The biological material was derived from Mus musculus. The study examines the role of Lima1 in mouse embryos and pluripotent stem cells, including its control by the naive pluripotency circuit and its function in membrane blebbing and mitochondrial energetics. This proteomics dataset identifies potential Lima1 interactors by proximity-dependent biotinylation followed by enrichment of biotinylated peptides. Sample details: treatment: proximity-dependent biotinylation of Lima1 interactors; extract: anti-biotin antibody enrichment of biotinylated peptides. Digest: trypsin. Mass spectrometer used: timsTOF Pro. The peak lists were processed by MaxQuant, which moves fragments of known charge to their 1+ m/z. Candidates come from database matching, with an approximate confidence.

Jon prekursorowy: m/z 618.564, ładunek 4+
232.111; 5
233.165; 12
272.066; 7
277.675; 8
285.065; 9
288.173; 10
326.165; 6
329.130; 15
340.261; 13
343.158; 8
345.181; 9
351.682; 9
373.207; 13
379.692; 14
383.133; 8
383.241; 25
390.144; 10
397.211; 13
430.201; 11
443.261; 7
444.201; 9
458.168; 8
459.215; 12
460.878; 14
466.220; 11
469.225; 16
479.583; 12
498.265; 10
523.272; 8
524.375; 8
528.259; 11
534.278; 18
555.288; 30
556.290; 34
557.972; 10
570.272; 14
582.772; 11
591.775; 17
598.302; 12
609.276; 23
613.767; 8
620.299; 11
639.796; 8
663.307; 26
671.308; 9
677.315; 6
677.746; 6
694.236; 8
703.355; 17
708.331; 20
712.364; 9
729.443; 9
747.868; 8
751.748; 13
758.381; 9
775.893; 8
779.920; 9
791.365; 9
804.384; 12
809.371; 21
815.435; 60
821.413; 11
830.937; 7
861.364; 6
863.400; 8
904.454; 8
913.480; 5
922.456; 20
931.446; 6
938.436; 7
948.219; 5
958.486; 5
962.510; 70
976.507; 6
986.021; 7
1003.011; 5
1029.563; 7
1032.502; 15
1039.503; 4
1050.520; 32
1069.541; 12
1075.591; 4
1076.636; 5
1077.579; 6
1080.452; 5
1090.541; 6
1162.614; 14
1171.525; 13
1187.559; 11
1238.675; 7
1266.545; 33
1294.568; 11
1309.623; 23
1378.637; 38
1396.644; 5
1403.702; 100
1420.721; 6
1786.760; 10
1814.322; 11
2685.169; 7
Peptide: LNDLHDLTQC[Carbamidomethyl]VSLFLFGDVHK (0.99)
Elemental formula: C111H171N29O33S
Calculated monoisotopic mass: 2470.2315 Da
Share of listed intensity explained: 39%
Bond coverage: 13 of 20
From protein: Protein MCM10 homolog (Mcm10, Q0VBD2)
Position in protein: 336-356
Species: Mus musculus
Neutral mass: 2470.227 Da
Marked peaks: 343.158 = b3, 351.682 = y6^2+, 383.241 = y3, 390.144 = int(TQC[Carbamidomethyl]), 498.265 = y4, 555.288 = y5, 708.331 = b6, 804.384 = b7-NH3, 815.435 = y7, 821.413 = b7, 904.454 = b8-H2O, 922.456 = b8, 931.446 = y16-NH3^2+, 962.510 = y8, 1032.502 = b9-H2O, 1050.520 = b9, 1075.591 = y9, 1162.614 = y10, 1309.623 = b11, 1378.637 = b12-H2O, 1396.644 = b12, 1403.702 = y12-H2O